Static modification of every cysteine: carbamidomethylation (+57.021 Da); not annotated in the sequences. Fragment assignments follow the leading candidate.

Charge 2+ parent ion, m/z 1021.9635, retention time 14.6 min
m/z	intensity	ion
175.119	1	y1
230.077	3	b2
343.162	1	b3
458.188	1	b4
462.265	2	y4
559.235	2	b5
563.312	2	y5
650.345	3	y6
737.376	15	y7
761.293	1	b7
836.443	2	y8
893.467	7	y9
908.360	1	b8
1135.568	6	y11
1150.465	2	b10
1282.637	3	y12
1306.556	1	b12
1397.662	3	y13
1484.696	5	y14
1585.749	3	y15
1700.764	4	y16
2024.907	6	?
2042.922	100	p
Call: DNIDTSDFNQGVSSTSSIR
Match confidence: 99%
Formula: C82H131N25O36
Calculated monoisotopic mass: 2041.9189 Da
Precursor error: -3.1 ppm
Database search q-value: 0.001
Protein: Cell surface glycoprotein (csg, P0DME1)
Residues: 520-538
Neutral mass: 2041.912 Da
Stretches of unproven order: D1-N2, N9-Q10, S16-I18

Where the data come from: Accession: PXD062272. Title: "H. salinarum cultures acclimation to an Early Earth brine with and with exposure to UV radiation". Species sampled: Halobacterium salinarum NRC-1. Recorded for this sample: strain: NRC-1; material: cell envelope extract; extract: cell envelope proteins, tryptic digest. Peptides were produced with trypsin as the protease. Data acquired on maXis.